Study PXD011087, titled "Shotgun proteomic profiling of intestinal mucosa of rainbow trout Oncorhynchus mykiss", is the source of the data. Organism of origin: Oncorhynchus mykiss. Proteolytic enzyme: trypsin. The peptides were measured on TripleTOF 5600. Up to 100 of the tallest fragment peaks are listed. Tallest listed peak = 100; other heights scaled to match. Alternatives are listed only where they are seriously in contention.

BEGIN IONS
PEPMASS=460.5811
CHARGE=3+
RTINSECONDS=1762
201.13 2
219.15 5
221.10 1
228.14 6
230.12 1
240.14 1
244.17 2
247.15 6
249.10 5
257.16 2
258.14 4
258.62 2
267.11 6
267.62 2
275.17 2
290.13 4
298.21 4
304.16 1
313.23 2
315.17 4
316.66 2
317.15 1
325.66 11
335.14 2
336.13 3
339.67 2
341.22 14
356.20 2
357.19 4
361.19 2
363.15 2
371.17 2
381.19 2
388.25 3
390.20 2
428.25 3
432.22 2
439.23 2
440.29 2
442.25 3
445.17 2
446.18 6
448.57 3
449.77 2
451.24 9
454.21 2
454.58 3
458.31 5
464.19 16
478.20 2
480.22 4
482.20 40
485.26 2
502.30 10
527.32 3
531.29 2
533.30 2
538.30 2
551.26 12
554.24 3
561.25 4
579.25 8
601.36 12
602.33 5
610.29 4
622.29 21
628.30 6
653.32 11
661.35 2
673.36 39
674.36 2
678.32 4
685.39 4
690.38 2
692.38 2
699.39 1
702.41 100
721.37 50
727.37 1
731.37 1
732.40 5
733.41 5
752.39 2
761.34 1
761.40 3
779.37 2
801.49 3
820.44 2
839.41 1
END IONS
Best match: EHSQPVTVNLQK (confidence 99%)
Modifications: none
Chemical formula: C59H98N18O20
Calculated mass: 1378.7205 Da
Precursor error: +0.7 ppm
Share of listed intensity explained: 48%
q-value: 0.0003
Observed mass: 1378.721 Da
Peak assignments:
702.41 → y6
482.20 → b4
464.19 → b4-H2O
551.26 → a5
601.36 → y5
502.30 → y4
579.25 → b5
267.11 → b2
228.14 → internal NL
249.10 → b2-H2O
561.25 → b5-H2O
258.14 → y2-NH3
678.32 → b6
290.13 → b5²⁺
315.17 → internal TVN
685.39 → y6-NH3
454.58 → p-H2O³⁺
428.25 → internal TVNL
336.13 → b3-H2O
388.25 → y3
801.49 → y7
201.13 → internal VT
381.19 → b7-H2O²⁺
275.17 → y2
339.67 → b6²⁺
779.37 → b7
454.21 → a4
356.20 → internal NLQ
449.77 → y8²⁺
485.26 → y4-NH3